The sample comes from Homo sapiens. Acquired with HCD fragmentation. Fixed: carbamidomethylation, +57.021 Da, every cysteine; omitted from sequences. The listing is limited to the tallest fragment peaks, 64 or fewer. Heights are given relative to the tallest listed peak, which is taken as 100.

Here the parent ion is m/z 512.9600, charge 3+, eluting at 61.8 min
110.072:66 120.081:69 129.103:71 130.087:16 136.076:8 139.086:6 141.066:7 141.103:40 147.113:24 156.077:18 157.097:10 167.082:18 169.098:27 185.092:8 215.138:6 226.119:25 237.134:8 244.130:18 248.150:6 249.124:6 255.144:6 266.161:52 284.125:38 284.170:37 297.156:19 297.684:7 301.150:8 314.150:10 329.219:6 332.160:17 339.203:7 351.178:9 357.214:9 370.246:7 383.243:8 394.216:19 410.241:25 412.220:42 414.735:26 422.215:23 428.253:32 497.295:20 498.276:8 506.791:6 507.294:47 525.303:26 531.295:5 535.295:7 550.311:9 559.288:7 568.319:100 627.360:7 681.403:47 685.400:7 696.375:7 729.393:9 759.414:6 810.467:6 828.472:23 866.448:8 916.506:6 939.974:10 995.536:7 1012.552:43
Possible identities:
* PADKLPSFLANVHK (confidence 0.90)
Mods: none
Calculated monoisotopic mass: 1535.8460 Da
Precursor mass error: +7.9 ppm
Backbone bonds with an ion: 10 of 13
Order not shown by the fragments: P1-A2, P6-S7, A10-N11
Labelled peaks: 110.072 -> imm(H), 120.081 -> imm(F), 129.103 -> y1-18, 130.087 -> y1-17, 141.103 -> a2, 147.113 -> y1, 157.097 -> PS-28 internal, 167.082 -> PS-18 internal, 169.098 -> b2, 185.092 -> PS internal, 237.134 -> VH internal, 244.130 -> DK internal, 266.161 -> y2-18, 284.125 -> b3, 284.170 -> y2, 314.150 -> PSF-18 internal, 332.160 -> PSF internal, 351.178 -> NVH internal, 357.214 -> DKL internal, 383.243 -> y3, 394.216 -> b4-18, 412.220 -> b4, 414.735 -> y7^2, 422.215 -> ANVH internal, 428.253 -> ADKL internal, 498.276 -> y9-17^2, 506.791 -> y9^2, 507.294 -> b5-18, 525.303 -> b5, 568.319 -> y5, 627.360 -> b12^2, 681.403 -> y6, 828.472 -> y7, 995.536 -> y9-17, 1012.552 -> y9